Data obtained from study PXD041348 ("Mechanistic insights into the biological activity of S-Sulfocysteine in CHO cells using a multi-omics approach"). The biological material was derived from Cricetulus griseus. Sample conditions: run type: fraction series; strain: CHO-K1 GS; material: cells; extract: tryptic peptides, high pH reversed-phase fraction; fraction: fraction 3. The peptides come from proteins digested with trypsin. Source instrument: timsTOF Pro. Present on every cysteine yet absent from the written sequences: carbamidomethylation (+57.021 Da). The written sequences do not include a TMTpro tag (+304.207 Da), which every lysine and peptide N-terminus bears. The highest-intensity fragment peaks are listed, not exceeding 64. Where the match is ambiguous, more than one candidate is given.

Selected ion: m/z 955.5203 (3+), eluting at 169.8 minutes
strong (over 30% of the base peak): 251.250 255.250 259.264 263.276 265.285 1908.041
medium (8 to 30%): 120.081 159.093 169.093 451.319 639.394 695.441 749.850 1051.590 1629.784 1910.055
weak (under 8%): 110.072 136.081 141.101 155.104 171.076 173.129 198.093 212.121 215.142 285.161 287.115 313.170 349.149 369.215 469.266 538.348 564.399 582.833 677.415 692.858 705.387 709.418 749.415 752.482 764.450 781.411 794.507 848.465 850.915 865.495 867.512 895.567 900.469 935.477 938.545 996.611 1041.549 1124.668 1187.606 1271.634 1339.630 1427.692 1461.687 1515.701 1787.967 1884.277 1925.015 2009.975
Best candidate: YIQSTGSSDDSALALLADITSK (confidence 90%)
PTMs: only the fixed ones
Error: +2.8 ppm
Cleavages seen: 9 of 21
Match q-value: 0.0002
Peaks accounted for:
| m/z | ion |
|---|---|
| 639.394 | y3 |
| 451.319 | y1 |
| 1629.784 | b13 |
| 938.545 | y6 |
| 538.348 | y2 |
| 709.418 | b3 |
| 1041.549 | b7 |
| 867.512 | y5 |
| 752.482 | y4 |
Probable co-eluting peptide: LSATSTWLEDEGFGATTVMLK/3 at m/z 955.85, with y2 564.399, b4 677.415, y3 695.441, b5 764.450, y4 794.507, b6 865.495, y6 996.611, y8 1124.668